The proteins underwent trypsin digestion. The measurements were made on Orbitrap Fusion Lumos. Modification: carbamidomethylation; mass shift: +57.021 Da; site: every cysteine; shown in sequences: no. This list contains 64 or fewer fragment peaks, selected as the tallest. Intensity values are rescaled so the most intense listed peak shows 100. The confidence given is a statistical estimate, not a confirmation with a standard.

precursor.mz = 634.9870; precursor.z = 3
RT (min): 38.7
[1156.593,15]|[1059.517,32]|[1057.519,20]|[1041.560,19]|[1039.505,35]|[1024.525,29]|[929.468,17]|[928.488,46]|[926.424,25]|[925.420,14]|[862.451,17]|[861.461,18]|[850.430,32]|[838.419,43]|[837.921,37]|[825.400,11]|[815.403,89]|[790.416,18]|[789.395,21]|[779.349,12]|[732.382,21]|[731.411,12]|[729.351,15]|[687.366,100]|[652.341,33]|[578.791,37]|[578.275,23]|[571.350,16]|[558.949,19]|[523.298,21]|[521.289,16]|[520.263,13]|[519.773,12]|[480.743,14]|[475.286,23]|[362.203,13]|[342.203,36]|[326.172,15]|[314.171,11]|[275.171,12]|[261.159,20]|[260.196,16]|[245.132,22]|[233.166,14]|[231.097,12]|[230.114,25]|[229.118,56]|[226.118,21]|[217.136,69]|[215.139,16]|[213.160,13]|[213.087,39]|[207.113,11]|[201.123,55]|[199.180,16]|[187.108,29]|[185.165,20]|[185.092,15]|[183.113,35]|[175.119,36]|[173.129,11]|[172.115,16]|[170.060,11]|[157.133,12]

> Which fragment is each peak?
275.171 y3; 362.203 y4; 475.286 y5; 687.366 y7; 850.430 y8; 789.395 y14++; 837.921 y15++; 558.949 y15+++; 229.118 b2; 326.172 b3; 201.123 a2; 838.419 y15++ M+1

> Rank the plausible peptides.
LDPNLEKNEYPDLSGAK (secure, 99%)